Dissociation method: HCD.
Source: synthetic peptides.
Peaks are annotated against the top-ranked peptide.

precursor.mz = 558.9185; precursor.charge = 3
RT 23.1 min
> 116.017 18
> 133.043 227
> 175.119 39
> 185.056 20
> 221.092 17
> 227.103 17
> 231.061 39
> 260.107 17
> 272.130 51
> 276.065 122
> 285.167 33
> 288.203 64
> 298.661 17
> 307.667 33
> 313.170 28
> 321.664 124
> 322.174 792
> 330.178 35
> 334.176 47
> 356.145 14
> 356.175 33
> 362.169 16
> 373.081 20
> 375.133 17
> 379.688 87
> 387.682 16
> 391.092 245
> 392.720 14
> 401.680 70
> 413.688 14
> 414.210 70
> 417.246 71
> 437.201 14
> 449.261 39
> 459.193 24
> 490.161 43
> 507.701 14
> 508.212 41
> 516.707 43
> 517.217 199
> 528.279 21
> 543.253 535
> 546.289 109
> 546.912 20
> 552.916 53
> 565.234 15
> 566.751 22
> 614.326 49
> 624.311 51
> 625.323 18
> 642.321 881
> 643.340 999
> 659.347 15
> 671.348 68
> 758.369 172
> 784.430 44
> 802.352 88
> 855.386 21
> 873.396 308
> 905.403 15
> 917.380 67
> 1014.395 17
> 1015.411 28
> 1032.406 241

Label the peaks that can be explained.
643.340  y(5)
642.321  b(5)
322.174  y(5)++
543.253  b(4)
873.396  y(7)
391.092  internal C(cam)DD
1032.406  b(8)
133.043  imm C(cam)
517.217  y(8)++
758.369  y(6)
321.664  b(5)++
276.065  internal C(cam)D
546.289  y(4)
802.352  b(6)
379.688  y(6)++
417.246  y(3)
414.210  b(3)
401.680  b(6)++
917.380  b(7)
288.203  y(2)
552.916  prec-H2O+++
624.311  b(5)-H2O
272.130  b(4)++
614.326  a(5)
490.161  internal VC(cam)DD
516.707  b(8)++
508.212  y(8)-H2O++
231.061  internal DD
175.119  y(1)
285.167  b(2)
1015.411  y(8)-H2O
313.170  y(5)-H2O++
459.193  b(7)++
566.751  y(9)++
528.279  y(4)-H2O
855.386  y(7)-H2O
227.103  internal PE
260.107  internal VC(cam)
375.133  internal VC(cam)D
1014.395  b(8)-H2O
565.234  b(9)++
437.201  y(7)++
356.145  internal PEE
507.701  b(8)-H2O++

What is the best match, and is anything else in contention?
{"RQEEVC(cam)DDPEELR": 0.99}

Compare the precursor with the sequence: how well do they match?
The computed m/z is 558.9178; the error is therefore +1.3 ppm.